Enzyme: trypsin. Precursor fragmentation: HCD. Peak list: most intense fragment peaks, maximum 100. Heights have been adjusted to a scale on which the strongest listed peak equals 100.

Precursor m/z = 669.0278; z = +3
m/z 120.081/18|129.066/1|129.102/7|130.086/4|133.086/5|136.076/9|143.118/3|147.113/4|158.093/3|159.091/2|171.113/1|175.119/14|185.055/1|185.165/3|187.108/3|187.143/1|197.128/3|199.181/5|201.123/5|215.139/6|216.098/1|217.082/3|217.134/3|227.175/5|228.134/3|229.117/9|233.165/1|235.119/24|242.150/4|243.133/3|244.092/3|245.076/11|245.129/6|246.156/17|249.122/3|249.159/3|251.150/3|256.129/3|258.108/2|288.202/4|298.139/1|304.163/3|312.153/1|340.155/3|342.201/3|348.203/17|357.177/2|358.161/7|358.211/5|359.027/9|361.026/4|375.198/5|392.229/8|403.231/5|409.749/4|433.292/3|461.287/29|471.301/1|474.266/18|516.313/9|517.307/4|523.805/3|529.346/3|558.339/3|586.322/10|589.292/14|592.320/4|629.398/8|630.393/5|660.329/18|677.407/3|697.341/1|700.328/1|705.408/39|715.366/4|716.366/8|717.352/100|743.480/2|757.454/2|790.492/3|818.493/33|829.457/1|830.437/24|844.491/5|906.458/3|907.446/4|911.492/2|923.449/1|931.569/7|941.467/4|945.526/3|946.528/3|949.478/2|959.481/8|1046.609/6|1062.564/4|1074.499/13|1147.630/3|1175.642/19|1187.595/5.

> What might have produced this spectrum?
1. PHIIPFILDEIGADVQ[+0.9840]AR | high

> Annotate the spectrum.
F immonium 120.081 | internal GA 129.066 | internal IG-CO 143.118 | y1-NH3 158.093 | internal IG 171.113 | y1 175.119 | internal II-CO 199.181 | internal LD-CO 201.123 | internal EI-CO 215.139 | internal DE-CO 217.082 | internal PF-CO 217.134 | internal II 227.175 | internal LD 229.117 | b2 235.119 | internal IGA 242.150 | internal EI 243.133 | internal GAD 244.092 | internal DE 245.076 | internal PF 245.129 | y2 246.156 | internal HI 251.150 | internal ILD 342.201 | b3 348.203 | internal IGAD 357.177 | internal LDE 358.161 | internal IPF 358.211 | y3 375.198 | b7(2+) 409.749 | a4 433.292 | b4 461.287 | y4 474.266 | b9(2+) 523.805 | b5 558.339 | internal PFILD 586.322 | y5 589.292 | y6 660.329 | y7-NH3 700.328 | b6 705.408 | y13-H2O(2+) 715.366 | y7 717.352 | a7 790.492 | b7 818.493 | y8 830.437 | b8 931.569 | y9-H2O 941.467 | y9 959.481 | b9 1046.609 | y10 1074.499 | b10 1175.642 | y11 1187.595

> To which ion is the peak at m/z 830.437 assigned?
That peak, m/z 830.437, is y8: the last 8 residues (IGADVQAR), charge 1+.

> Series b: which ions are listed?
b2, b3, b4, b5, b6, b7, b8, b9 and b10.